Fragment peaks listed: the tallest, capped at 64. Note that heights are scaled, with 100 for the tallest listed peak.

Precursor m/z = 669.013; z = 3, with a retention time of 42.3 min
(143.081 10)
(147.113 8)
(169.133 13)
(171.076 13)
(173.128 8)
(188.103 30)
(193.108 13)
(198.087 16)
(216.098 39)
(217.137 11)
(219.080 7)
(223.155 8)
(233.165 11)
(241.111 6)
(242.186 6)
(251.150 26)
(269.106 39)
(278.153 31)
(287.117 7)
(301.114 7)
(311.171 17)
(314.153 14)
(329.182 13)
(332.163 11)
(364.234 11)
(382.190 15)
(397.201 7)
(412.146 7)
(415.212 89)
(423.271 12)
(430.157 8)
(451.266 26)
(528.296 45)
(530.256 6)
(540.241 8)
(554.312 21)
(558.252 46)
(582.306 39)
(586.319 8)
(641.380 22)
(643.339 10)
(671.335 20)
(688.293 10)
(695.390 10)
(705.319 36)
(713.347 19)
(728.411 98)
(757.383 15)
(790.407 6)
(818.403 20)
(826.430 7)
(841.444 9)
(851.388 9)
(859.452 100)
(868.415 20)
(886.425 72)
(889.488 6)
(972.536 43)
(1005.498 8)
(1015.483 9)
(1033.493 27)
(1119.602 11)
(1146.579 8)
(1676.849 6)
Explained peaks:
147.11  y1 +K
278.15  y2 +M
415.21  y3 +H
528.30  y4 +L
641.38  y5 +I
728.41  y6 +S
859.45  y7 +M
972.54  y8 +L
1119.60  y9 +F
1676.85  y14
216.10  b2 +NT
329.18  b3 +I
586.32  b5 +KE
643.34  b6 +G
757.38  b7 +N
886.43  b8 +E
1033.49  b9 +F
1146.58  b10 +L
397.20  y3-H2O
841.44  y7-H2O
198.09  b2-H2O
311.17  b3-H2O
868.42  b8-H2O
1015.48  b9-H2O
188.10  a2
1005.50  a9
219.08  MS internal
223.16  LH-CO internal
241.11  HM-CO internal
242.19  IK internal
251.15  LH internal
269.11  HM internal
301.11  EGN internal
314.15  LMS-H2O internal
332.16  LMS internal
364.23  ILH internal
382.19  LHM internal
430.16  EGNE internal
451.27  SILH internal
Candidate peptides:
1. NTIKEGNEFLMSILHMK (99%)
PTMs: none
Molecular formula: C88H145N23O26S2
Protein's organism: Plasmodium falciparum
Observed mass: 2004.017 Da
Order not fixed by the main ion series: N1-T2, K4-E5

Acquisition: Species of origin: Plasmodium falciparum 3D7. Co-immunoprecipitation of HA-tagged PfMed31 from P. falciparum 3D7 parasites; bound proteins analysed by LC-MS/MS on a Q Exactive. Experimental condition: strain: 3D7; genotype: PfMed31 HA-tagged; treatment: bait: PfMed31-HA. Digestion of the proteins employed trypsin. Acquired on Q Exactive.